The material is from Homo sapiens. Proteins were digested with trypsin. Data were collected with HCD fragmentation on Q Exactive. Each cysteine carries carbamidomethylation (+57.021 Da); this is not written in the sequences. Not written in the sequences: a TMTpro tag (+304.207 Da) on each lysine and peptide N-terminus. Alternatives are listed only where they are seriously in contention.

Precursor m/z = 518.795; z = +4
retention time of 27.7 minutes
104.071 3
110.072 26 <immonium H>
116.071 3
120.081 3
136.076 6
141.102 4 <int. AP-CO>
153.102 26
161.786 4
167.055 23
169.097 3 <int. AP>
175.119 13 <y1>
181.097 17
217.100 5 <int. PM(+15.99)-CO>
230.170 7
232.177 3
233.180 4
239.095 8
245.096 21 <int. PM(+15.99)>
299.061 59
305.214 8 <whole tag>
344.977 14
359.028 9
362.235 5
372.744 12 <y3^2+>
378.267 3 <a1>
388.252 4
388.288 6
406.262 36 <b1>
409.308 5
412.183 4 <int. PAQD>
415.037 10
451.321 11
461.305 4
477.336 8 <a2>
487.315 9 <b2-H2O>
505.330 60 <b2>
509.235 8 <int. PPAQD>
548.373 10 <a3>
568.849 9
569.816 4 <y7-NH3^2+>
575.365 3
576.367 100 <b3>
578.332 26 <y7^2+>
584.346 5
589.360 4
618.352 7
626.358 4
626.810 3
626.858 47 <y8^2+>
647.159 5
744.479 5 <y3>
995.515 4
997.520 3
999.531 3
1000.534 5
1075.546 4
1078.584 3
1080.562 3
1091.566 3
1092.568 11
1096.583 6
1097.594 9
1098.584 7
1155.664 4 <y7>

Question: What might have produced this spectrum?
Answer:
* TVAPM(+15.99)PPAQDHKR [confident, 99%]

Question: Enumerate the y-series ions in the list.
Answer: y1, y3, y7 and y8.

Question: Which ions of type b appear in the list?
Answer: b1, b2 and b3.